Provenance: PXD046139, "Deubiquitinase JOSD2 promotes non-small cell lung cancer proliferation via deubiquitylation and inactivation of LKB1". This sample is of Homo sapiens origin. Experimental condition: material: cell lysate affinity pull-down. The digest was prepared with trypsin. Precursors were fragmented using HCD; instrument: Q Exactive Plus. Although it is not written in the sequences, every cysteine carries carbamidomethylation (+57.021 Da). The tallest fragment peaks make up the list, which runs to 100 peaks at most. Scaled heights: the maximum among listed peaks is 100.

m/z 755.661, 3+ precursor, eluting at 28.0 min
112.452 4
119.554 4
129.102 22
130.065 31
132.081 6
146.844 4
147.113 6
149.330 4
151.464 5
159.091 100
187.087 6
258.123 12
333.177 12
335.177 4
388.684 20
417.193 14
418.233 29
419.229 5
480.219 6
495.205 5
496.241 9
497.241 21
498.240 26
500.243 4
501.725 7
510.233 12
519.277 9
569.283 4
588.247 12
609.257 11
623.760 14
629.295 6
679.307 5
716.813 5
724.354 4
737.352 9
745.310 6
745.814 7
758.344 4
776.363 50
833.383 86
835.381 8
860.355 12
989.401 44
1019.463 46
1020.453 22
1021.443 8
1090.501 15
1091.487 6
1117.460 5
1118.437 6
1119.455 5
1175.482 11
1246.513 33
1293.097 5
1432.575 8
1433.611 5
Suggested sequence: KGGP[Oxidation]GSECAEWAWGPCTPSSK
Posterior probability: 0.70
Alternative assignments: nothing close
Precursor neutral mass: 2263.961 Da
Peaks accounted for: 159.091 imm. W | 833.383 y8 | 776.363 y7 | 1019.463 y9 | 989.401 b10 | 1246.513 b12 | 418.233 y4 | 129.102 y1-H2O | 388.684 y7++ | 1090.501 y10 | 417.193 y8++ | 623.760 b12++ | 860.355 b9 | 510.233 y9++ | 588.247 b11++ | 258.123 internal WA | 1175.482 b11 | 519.277 y5 | 1432.575 b13 | 501.725 y9-NH3++ | 745.814 b14++ isotope | 629.295 b7 | 147.113 y1 | 745.310 b14++ | 495.205 b10++ | 679.307 y6 | 716.813 b13++ | 758.344 y7-H2O | 500.243 b6